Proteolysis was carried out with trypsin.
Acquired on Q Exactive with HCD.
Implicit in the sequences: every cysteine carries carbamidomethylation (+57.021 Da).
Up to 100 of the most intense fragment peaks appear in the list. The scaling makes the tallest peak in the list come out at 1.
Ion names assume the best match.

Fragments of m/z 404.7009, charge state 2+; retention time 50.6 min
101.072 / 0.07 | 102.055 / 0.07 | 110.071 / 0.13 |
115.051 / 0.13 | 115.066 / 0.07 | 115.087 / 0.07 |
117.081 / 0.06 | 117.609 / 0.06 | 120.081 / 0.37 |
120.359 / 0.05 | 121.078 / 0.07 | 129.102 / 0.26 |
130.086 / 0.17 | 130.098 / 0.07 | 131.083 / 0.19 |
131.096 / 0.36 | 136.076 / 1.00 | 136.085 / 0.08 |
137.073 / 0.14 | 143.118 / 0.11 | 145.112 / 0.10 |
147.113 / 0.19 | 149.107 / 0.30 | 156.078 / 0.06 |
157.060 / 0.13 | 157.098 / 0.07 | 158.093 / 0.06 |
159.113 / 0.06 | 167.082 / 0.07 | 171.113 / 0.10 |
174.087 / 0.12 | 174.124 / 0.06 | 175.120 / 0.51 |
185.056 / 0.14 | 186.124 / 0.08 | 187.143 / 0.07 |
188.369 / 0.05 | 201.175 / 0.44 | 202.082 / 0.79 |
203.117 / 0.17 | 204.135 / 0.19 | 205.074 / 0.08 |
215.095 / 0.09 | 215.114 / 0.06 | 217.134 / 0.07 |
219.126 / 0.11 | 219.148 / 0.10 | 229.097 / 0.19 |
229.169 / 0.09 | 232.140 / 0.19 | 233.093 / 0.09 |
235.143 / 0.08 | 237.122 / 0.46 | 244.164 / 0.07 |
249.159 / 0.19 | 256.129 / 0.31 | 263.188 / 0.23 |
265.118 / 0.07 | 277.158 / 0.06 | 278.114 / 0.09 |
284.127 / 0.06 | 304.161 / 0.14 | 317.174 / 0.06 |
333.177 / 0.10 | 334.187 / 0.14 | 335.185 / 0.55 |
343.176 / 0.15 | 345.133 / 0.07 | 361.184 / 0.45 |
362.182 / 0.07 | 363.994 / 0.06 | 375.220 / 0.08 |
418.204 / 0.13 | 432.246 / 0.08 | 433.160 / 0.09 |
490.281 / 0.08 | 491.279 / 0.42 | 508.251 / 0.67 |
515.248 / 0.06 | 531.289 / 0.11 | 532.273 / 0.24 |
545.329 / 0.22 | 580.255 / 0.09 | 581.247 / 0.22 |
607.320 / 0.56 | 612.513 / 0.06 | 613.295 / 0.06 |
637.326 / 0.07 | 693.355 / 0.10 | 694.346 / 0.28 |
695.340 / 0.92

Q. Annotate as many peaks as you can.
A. y1 +R at 175.120, y2 +E at 304.161, y3 +G at 361.184, y4 +F at 508.251, y5 +V at 607.320, b2 +SN at 202.082, y1-NH3 at 158.093, y3-H2O at 343.176, b2-NH3 at 185.056, b3-NH3 at 284.127, a2 at 174.087, immonium E at 102.055, immonium F at 120.081

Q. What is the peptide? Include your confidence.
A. SNVFGER, probability 95%

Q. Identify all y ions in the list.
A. y1, y2, y3, y4 and y5.

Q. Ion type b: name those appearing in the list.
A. b2.

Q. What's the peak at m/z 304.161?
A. Peak m/z 304.161 -> y2: the last 2 residues (ER), charge 1+.